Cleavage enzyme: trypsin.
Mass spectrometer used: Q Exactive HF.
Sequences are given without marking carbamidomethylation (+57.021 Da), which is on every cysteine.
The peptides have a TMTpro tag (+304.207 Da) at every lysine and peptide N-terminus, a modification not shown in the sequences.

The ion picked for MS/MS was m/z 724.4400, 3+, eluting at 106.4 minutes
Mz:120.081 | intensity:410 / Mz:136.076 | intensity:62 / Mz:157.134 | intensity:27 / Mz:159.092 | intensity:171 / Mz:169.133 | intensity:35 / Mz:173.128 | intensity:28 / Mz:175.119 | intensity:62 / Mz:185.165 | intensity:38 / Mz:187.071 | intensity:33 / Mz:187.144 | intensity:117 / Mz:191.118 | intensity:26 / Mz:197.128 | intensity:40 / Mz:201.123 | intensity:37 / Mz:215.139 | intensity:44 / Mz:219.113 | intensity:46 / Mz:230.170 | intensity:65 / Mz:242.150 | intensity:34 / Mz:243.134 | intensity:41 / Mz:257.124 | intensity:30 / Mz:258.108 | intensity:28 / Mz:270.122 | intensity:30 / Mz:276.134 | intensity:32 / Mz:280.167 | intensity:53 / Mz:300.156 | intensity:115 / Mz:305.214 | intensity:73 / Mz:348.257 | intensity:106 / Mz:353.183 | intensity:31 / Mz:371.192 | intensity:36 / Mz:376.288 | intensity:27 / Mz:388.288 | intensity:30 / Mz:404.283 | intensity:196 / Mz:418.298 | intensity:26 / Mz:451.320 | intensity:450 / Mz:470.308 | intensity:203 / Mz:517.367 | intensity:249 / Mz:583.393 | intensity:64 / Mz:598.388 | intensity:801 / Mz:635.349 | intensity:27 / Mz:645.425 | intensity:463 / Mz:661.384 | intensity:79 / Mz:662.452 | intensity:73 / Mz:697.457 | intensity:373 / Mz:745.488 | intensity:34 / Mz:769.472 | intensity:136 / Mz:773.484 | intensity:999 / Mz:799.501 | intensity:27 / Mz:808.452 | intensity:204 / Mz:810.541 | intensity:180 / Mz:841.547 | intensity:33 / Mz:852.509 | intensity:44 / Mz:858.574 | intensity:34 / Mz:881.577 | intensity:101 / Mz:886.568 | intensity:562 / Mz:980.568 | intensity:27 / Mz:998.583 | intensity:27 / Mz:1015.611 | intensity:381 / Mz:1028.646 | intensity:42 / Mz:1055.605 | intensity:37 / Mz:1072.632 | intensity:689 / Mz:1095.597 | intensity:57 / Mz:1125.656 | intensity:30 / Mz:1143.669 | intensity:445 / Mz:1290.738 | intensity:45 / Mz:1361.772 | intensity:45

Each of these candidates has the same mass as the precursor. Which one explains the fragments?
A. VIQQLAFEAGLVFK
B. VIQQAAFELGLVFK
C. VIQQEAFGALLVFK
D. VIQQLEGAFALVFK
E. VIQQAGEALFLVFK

Which one? D, VIQQLEGAFALVFK. Matched fragment ions of the b and y series: 10 for A, 9 for B, 9 for C, 16 for D and 9 for E.

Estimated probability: 99%
Peak identities: 451.320 is y(1), 598.388 is y(2), 697.457 is y(3), 810.541 is y(4), 881.577 is y(5), 1028.646 is y(6), 404.283 is b(1), 517.367 is b(2), 645.425 is b(3), 773.484 is b(4), 886.568 is b(5), 1015.611 is b(6), 1072.632 is b(7), 1143.669 is b(8), 1290.738 is b(9), 1361.772 is b(10), 998.583 is b(6)-NH3, 1055.605 is b(7)-NH3, 1125.656 is b(8)-H2O, 376.288 is a(1), 745.488 is a(4), 858.574 is a(5), 187.071 is internal EG, 191.118 is internal AF-CO, 215.139 is internal LE-CO, 219.113 is internal AF, 242.150 is internal IQ, 243.134 is internal LE, 257.124 is internal QQ, 258.108 is internal EGA, 276.134 is internal GAF, 300.156 is internal LEG, 353.183 is internal QLE-H2O, 371.192 is internal QLE, 120.081 is imm(F), 305.214 is cleaved tag